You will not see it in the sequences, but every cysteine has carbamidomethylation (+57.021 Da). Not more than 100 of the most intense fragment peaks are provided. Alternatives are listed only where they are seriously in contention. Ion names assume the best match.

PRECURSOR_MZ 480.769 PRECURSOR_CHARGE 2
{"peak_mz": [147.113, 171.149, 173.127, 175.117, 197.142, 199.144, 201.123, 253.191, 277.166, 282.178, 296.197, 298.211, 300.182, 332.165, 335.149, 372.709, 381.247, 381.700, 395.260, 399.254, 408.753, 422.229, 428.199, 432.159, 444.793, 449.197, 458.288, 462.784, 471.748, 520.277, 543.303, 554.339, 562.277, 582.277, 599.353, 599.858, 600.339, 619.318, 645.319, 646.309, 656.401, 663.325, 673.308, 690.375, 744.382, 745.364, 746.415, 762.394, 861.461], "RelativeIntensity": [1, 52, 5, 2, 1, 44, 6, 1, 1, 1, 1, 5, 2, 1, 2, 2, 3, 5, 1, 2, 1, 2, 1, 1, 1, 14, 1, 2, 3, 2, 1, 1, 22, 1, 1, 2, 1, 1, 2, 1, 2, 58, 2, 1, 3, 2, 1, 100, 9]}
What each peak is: 175.117 y1 +R, 335.149 y2 +C, 449.197 y3 +N, 562.277 y4 +L, 663.325 y5 +T, 332.165 y5^2, 762.394 y6 +V, 381.700 y6^2, 861.461 y7 +V, 199.144 b2 +VV, 298.211 b3 +V, 399.254 b4 +T, 645.319 y5-H2O, 744.382 y6-H2O, 745.364 y6-NH3, 422.229 y7-H2O^2, 381.247 b4-H2O, 171.149 a2, 173.127 int VT-CO, 201.123 int VT
Proposed peptide: VVVTLNCR (secure)
Modifications: only the fixed ones | Formula: C40H73N13O12S | Cleavages seen: 7 of 7 | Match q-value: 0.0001

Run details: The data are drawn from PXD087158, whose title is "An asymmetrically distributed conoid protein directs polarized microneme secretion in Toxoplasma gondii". Sampled organism(s): Toxoplasma gondii ME49. Sample conditions: extract: streptavidin enrichment of biotinylated proteins, in-gel tryptic digest. Proteins were digested with trypsin.